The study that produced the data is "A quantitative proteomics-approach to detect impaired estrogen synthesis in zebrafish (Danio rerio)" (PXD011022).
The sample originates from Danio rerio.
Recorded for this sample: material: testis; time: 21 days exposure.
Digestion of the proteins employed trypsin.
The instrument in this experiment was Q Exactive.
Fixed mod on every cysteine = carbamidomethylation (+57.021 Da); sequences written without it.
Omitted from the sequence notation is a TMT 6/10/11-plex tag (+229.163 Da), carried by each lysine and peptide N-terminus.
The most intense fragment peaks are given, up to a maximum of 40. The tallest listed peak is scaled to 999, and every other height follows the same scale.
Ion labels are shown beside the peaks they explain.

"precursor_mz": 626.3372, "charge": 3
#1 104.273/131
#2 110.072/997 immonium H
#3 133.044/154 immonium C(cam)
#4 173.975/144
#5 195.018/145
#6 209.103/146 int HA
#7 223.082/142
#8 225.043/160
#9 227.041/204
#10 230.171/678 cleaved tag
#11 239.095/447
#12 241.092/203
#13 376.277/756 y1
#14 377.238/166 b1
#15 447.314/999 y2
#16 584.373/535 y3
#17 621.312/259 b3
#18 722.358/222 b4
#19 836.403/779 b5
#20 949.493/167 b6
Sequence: FEDTNLCAIHAK
Conf.: 0.99
Elemental formula: C77[13C]8H135N19[15N]2O24S
Calculated mass: 1875.9919 Da
Precursor error: -1.1 ppm
Share of listed intensity explained: 79%
Bond coverage: 8 of 11
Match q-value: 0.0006
Cleavage: one end was not made by the enzyme
Order not fixed by the main ion series: E2-D3, C7-I9